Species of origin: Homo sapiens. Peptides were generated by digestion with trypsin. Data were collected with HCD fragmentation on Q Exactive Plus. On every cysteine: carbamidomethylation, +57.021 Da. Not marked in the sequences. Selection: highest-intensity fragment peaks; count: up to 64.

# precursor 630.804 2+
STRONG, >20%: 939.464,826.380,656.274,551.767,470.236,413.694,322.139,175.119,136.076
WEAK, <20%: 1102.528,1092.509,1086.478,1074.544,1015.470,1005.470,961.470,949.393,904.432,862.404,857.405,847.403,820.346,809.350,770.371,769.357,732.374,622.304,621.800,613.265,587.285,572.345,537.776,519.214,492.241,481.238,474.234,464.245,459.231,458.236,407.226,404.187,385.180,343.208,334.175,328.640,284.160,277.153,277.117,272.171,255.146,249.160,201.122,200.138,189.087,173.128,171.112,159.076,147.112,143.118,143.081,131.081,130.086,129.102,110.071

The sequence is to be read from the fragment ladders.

Precursor at m/z 630.804 and 2+, hence neutral mass 1259.593 Da.

The y ions, taken from the C-terminus, build up from water plus a proton (19.018):
y1 175.119: +156.101 = R
y3 404.187: +229.068 = a gap, perhaps D + N
y4 519.214: +115.027 = D
y5 656.274: +137.060 = H
y6 769.357: +113.083 = L/I
y7 826.380: +57.023 = G
y8 939.464: +113.084 = L/I
y9 1102.528: +163.064 = Y
From the final y ion to the whole peptide (MH+): 158.07 = a gap, perhaps A + S, or G + T

Stepping through the b ions from the N-terminus, beginning from a proton (1.007):
b2 159.076: +158.069 = a gap, perhaps A + S, or G + T
b3 322.139: +163.063 = Y
b5 492.241: +170.102 = a gap, perhaps A + V, or G + L/I
b ion 1086.478: +594.237 = an unresolved gap
How far from the last b ion to MH+ minus water? 156.11 = R

Result: [gap 158.069]YLGLHD[gap 229.068]R, incomplete where a mass is shown. L is written for L/I.

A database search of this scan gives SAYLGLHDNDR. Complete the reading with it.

Gap 158.069 -> SA (158.069)
Gap 229.068 -> ND (229.070)
Its calculated mass is 1259.589 Da, and the precursor gives 1259.593.

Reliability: 99%
Labelled peaks: {"110.071": "Imm-H", "131.081": "a2+", "136.076": "Imm-Y", "143.118": "internal LG-CO", "159.076": "b2+", "171.112": "internal LG", "175.119": "y1+", "249.160": "internal YL-CO", "277.153": "internal YL", "322.139": "b3+", "328.640": "y5++", "334.175": "internal YLG", "385.180": "y6++", "404.187": "y3+", "413.694": "y7++", "470.236": "y8++", "474.234": "b5-H2O+", "492.241": "b5+", "519.214": "y4+", "551.767": "y9++", "587.285": "y10++", "621.800": "precursor-H2O++", "622.304": "precursor-H2O++ iso1", "656.274": "y5+", "769.357": "y6+", "809.350": "y7-NH3+", "826.380": "y7+", "939.464": "y8+", "1086.478": "b10+", "1102.528": "y9+"}